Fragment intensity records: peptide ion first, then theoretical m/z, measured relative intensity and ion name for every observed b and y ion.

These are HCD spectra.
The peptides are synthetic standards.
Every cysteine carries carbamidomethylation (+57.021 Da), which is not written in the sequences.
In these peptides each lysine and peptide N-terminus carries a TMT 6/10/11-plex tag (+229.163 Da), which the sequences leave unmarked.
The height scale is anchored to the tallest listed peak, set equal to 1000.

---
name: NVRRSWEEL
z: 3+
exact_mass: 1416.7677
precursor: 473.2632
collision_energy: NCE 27
x: [132.102, 261.145, 300.195, 378.246, 421.762, 537.788, 579.323, 643.844]
y: [1000, 182, 182, 409, 273, 45, 273, 454]
assignment: ["y1", "y2", "b3^2+", "b4^2+", "b5^2+", "y8^2+", "b7^2+", "b8^2+"]

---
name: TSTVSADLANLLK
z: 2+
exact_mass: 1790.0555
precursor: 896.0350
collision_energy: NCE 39
x: [331.218, 376.276, 418.250, 489.360, 519.298, 602.444, 618.366, 705.398, 716.487, 776.435, 787.524, 891.462, 900.608, 1004.546, 1015.635, 1075.583, 1086.672, 1173.704, 1189.626, 1272.772, 1302.710, 1373.820, 1415.794, 1460.852]
y: [420, 1000, 280, 470, 550, 250, 390, 320, 240, 130, 210, 900, 360, 180, 110, 200, 100, 200, 290, 60, 160, 40, 60, 80]
assignment: ["b1", "y1", "b2", "y2", "b3", "y3", "b4", "b5", "y4", "b6", "y5", "b7", "y6", "b8", "y7", "b9", "y8", "y9", "b10", "y10", "b11", "y11", "b12", "y12"]

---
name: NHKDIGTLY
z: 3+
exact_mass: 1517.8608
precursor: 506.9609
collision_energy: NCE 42
x: [182.081, 241.140, 295.165, 344.213, 419.769, 477.282, 481.272, 533.824, 562.335, 612.859]
y: [190, 120, 40, 140, 110, 1000, 60, 120, 280, 50]
assignment: ["y1", "b2^2+", "y2", "b1", "b3^2+", "b4^2+", "b2", "b5^2+", "b6^2+", "b7^2+"]

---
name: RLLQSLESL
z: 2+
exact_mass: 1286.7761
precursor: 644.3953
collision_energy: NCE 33
x: [132.102, 219.134, 348.177, 370.753, 386.271, 414.269, 470.811, 499.355, 535.332, 578.848, 612.439, 740.498, 827.530, 940.614, 1069.657, 1156.689]
y: [80, 220, 30, 60, 30, 120, 200, 10, 1000, 510, 40, 40, 40, 60, 100, 20]
assignment: ["y1", "y2", "y3", "b4^2+", "b1", "b5^2+", "b6^2+", "b2", "b7^2+", "b8^2+", "b3", "b4", "b5", "b6", "b7", "b8"]

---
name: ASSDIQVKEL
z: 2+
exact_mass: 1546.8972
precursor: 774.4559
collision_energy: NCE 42
x: [301.207, 388.239, 475.271, 590.298, 618.402, 644.387, 703.382, 708.909, 717.471, 831.441, 845.529, 930.509, 958.613, 1073.640, 1160.672, 1247.704]
y: [240, 120, 60, 1000, 270, 90, 250, 50, 140, 450, 100, 140, 110, 20, 20, 40]
assignment: ["b1", "b2", "b3", "b4", "y3", "b8^2+", "b5", "b9^2+", "y4", "b6", "y5", "b7", "y6", "y7", "y8", "y9"]

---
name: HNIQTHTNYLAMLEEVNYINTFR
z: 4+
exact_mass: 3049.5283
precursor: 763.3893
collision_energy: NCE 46
x: [175.119, 297.682, 322.187, 361.711, 367.229, 423.235, 480.764, 481.272, 531.288, 537.278, 588.310, 594.356, 650.362, 669.841, 722.415, 726.383, 761.902, 813.425, 823.462, 927.468, 948.485, 960.521, 1026.537]
y: [680, 60, 130, 90, 100, 70, 270, 320, 360, 170, 770, 210, 270, 1000, 320, 400, 290, 160, 350, 250, 90, 120, 70]
assignment: ["y1", "b3^2+", "y2", "b4^2+", "b1", "y3", "b6^2+", "b2", "b7^2+", "y4", "b8^2+", "b3", "y5", "b9^2+", "b4", "b10^2+", "b11^2+", "y6", "b5", "y7", "b14^2+", "b6", "y8"]

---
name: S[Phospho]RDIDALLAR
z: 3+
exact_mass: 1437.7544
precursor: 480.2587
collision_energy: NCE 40
x: [175.119, 236.666, 246.156, 334.652, 359.240, 397.169, 448.707, 472.324, 484.226, 521.804, 540.768, 543.361, 658.388, 771.472, 886.499]
y: [960, 60, 230, 70, 400, 20, 110, 300, 130, 20, 60, 1000, 430, 180, 80]
assignment: ["y1", "y4^2+", "y2", "b3^2+", "y3", "b1", "b5^2+", "y4", "b6^2+", "y9^2+", "b7^2+", "y5", "y6", "y7", "y8"]

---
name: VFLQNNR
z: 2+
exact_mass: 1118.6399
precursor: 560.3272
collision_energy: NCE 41
x: [175.119, 289.162, 329.239, 403.205, 476.307, 531.263, 589.391, 644.347, 717.450, 791.416]
y: [1000, 70, 500, 70, 660, 70, 380, 150, 180, 300]
assignment: ["y1", "y2", "b1", "y3", "b2", "y4", "b3", "y5", "b4", "y6"]

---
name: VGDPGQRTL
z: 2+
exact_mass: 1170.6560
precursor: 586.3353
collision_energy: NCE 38
x: [233.150, 329.239, 386.260, 422.220, 470.264, 501.287, 520.788, 655.361, 671.383, 783.420]
y: [20, 50, 20, 20, 30, 1000, 10, 30, 700, 10]
assignment: ["y2", "b1", "b2", "y8^2+", "b7^2+", "b3", "b8^2+", "b5", "y6", "b6"]

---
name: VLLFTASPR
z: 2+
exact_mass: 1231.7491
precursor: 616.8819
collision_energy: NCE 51
x: [175.119, 272.172, 329.239, 359.204, 430.241, 442.323, 531.289, 555.407, 678.357, 702.475, 791.441, 803.523, 904.525]
y: [450, 250, 900, 40, 70, 1000, 40, 730, 50, 180, 50, 40, 30]
assignment: ["y1", "y2", "b1", "y3", "y4", "b2", "y5", "b3", "y6", "b4", "y7", "b5", "y8"]